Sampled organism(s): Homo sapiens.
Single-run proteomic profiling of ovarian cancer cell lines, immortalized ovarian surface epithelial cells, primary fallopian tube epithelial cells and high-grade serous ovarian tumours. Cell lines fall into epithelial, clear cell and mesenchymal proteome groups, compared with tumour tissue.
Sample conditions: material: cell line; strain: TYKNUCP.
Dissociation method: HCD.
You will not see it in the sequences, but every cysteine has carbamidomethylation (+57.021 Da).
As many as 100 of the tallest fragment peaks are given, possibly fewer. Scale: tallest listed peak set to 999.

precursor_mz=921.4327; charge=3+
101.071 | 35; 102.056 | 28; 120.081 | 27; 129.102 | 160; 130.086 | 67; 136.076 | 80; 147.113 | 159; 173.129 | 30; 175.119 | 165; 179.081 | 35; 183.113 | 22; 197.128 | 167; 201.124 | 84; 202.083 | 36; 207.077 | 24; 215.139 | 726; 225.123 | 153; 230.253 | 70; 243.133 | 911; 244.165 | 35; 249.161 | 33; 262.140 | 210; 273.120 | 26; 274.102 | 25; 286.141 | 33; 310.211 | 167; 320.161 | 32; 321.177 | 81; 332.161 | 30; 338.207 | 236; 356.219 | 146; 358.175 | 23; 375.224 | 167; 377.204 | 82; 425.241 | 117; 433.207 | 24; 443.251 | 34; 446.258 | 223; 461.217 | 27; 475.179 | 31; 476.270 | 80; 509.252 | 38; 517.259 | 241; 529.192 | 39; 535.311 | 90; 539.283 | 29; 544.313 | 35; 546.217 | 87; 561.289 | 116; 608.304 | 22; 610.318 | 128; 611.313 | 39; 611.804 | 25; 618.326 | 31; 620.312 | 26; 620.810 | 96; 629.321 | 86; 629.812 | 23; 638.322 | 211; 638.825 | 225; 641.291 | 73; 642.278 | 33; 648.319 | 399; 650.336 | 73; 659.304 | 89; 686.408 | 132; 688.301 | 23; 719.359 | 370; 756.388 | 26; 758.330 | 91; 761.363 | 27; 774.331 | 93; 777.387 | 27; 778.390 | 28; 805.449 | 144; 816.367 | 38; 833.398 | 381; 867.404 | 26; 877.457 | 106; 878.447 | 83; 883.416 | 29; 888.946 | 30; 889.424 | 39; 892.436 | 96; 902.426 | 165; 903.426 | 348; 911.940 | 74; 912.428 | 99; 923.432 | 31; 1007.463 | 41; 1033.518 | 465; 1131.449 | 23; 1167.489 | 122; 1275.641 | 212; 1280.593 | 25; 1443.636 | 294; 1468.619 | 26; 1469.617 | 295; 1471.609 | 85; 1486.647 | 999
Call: N[Deamidated]TFYSNEEIFLQELISNASDALDK
Estimated probability: 30%
Lower-ranked matches: NTFYSN[Deamidated]EEIFLQELISNASDALDK (30%); NTFYSNEEIFLQ[Deamidated]ELISNASDALDK (20%); NTFYSNEEIFLQELISNASDALDK via the M+1 peak (5%)
Source protein: Putative heat shock protein HSP 90-beta-3 (HSP90AB3P, Q58FF7); Protein positions: 30-53; Organism: Homo sapiens
Ions assigned (best match):
m/z 1033.518: y10+
m/z 648.319: y6+
m/z 833.398: y8+
m/z 719.359: y7+
m/z 517.259: y10++
m/z 338.207: internal ELI-H2O
m/z 638.825: y12++ 13C
m/z 446.258: y4+
m/z 1275.641: y12+
m/z 638.322: y12++
m/z 262.140: y2+
m/z 375.224: y3+
m/z 902.426: y9-H2O+
m/z 129.102: y1-H2O+
m/z 147.113: y1+
m/z 356.219: internal ELI
m/z 561.289: y5+
m/z 629.321: y12-H2O++
m/z 136.076: imm Y
m/z 130.086: y1-NH3+
m/z 816.367: y8-NH3+
m/z 101.071: imm Q
m/z 443.251: internal ELIS
m/z 102.056: imm E
m/z 120.081: imm F
m/z 273.120: internal SNA
m/z 274.102: internal ASD
m/z 629.812: y12-NH3++